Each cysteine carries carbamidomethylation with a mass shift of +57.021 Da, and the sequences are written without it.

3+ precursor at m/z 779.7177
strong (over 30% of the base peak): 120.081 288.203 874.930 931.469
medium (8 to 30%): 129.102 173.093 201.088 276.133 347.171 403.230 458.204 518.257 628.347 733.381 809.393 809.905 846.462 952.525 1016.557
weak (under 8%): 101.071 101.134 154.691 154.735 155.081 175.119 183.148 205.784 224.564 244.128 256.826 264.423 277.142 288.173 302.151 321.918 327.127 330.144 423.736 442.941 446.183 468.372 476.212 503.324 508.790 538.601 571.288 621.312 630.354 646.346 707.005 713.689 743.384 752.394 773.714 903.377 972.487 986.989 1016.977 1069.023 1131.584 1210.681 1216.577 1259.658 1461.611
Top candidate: EAFQLMDQDKDGIISKN(deam)DLR (prob. 0.99)
PTMs: deamidation on N17; Precursor error: -0.2 ppm; Backbone bonds with an ion: 14 of 19; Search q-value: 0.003; Observed mass: 2336.131 Da; Residues the ladder does not order: E1-A2, F3-Q4, D7-D9, G12-I13
Fragment annotation:
  288.203 y2
  874.930 y15^2+
  931.469 y16^2+
  120.081 imm F
  733.381 y6
  518.257 y4
  276.133 FQ internal
  201.088 b2
  403.230 y3
  846.462 y7
  1016.557 y9
  173.093 a2
  809.393 y14^2+
  347.171 AFQ internal
  458.204 b4-H2O
  628.347 y5-H2O
  986.989 y17-NH3^2+
  1069.023 y18^2+
  423.736 y7^2+
  101.071 imm Q
  476.212 b4
  1131.584 y10
  508.790 y9^2+
  743.384 y13-NH3^2+
  630.354 y11^2+
  330.144 b3-H2O
  646.346 y5
  571.288 b5-H2O
  175.119 y1
  1016.977 b18-NH3^2+
  244.128 DK internal
  773.714 p-H2O^3+

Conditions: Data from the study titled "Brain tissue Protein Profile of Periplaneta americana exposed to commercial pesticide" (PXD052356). The analysed material came from Periplaneta americana. Recorded for this sample: material: brain tissue; treatment: commercial pesticide (Laxman Rekha). The digestion used trypsin. MS instrument: Q Exactive | fragmentation: HCD.